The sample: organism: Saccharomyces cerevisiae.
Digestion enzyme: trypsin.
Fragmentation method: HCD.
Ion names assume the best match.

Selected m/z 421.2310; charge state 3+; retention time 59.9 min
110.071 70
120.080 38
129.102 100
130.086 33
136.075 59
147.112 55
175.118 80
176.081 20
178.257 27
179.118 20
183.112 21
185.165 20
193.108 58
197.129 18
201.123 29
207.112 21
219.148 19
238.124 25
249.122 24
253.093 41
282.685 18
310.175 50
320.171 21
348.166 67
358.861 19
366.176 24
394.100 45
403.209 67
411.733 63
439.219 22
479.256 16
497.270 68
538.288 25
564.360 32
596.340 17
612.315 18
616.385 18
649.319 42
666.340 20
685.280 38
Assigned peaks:
129.102: y1-H2O+
497.270: b5+
136.075: Imm-Y
147.112: y1+
310.175: y2+
649.319: y5-NH3+
130.086: y1-NH3+
538.288: y4+
439.219: y3+
666.340: y5+
596.340: b6+
479.256: b5-H2O+
Candidate sequences:
#1 DGKPVVQVEYK (high, 99%)
Modifications: none | Mass error: -0.2 ppm | Explained intensity: 35% | Bonds covered: 6 of 10 | Precursor neutral mass: 1260.671 Da